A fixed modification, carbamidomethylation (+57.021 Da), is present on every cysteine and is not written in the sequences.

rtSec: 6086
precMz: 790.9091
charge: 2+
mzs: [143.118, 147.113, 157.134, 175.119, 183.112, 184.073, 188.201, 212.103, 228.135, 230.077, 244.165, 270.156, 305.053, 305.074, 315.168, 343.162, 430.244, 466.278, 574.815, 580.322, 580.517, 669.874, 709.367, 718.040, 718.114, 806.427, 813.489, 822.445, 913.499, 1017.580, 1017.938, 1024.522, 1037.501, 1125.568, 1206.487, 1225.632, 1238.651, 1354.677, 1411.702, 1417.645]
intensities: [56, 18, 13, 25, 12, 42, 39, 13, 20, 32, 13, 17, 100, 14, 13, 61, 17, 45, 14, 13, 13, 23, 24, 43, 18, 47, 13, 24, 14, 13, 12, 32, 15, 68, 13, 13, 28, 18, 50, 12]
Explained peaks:
175.119: y1
230.077: b2
315.168: a3
343.162: b3
466.278: y4
580.322: y5
709.367: y6
822.445: y7
1024.522: y8
1125.568: y9
1238.651: y10
Top candidate: NDLLTW(+15.99)IENPPPR, probability 0.90
Molecular formula: C71H109N19O22
Calculated mass: 1579.7995 Da
Precursor error: +2.6 ppm
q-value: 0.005
Protein match: Angiotensinogen (Agt, P11859)
Location: 354-366
Organism: Mus musculus
Measured neutral mass: 1579.804 Da
Order not shown by the fragments: N1-D2

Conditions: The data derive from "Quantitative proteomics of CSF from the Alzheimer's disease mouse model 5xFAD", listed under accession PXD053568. Species of origin: Mus musculus. The sample: material: cerebrospinal fluid. Digestion enzyme: trypsin. Spectra from Q Exactive HF, fragmentation method HCD.